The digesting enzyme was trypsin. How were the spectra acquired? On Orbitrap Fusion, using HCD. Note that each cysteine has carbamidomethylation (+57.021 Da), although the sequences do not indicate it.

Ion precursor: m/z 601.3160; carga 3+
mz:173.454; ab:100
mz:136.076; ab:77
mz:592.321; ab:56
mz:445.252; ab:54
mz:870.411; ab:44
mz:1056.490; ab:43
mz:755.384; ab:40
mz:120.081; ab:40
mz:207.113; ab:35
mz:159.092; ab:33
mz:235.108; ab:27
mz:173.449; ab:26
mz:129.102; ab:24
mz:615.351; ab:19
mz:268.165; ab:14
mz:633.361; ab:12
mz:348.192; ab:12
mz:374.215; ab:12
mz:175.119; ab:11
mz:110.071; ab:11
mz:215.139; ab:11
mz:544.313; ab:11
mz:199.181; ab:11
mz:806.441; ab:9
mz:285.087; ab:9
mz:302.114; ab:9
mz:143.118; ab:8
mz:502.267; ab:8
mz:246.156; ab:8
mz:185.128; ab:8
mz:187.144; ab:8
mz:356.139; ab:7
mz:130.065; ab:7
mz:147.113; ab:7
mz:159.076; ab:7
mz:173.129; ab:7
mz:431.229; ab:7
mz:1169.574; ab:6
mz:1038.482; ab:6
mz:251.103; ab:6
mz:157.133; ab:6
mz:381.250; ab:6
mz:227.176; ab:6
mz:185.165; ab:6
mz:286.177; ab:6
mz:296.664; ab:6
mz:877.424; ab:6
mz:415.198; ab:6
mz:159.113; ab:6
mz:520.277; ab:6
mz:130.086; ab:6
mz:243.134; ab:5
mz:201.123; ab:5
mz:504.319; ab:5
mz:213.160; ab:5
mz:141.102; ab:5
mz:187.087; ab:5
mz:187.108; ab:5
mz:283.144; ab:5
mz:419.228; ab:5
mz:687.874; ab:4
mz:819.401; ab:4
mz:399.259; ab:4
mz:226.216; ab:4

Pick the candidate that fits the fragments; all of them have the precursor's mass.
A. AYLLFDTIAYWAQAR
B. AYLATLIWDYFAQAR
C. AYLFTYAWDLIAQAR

B, that is, AYLATLIWDYFAQAR.

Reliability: very high
Marked peaks:
* 136.076 = imm. Y
* 592.321 = y5
* 445.252 = y4
* 870.411 = y7
* 1056.490 = y8
* 755.384 = y6
* 120.081 = imm. F
* 207.113 = a2
* 159.092 = imm. W
* 235.108 = b2
* 615.351 = b6-H2O
* 268.165 = int LAT-H2O
* 633.361 = b6
* 348.192 = b3
* 374.215 = y3
* 175.119 = y1
* 215.139 = int TL
* 199.181 = int LI-CO
* 302.114 = int WD
* 502.267 = b5-H2O
* 246.156 = y2
* 185.128 = int LA
* 187.144 = int TL-CO
* 1169.574 = y9
* 1038.482 = y8-H2O
* 157.133 = int LA-CO
* 227.176 = int LI
* 286.177 = int LAT
* 296.664 = y5(2+)
* 415.198 = int IWD
* 520.277 = b5
* 419.228 = b4
* 399.259 = int LATL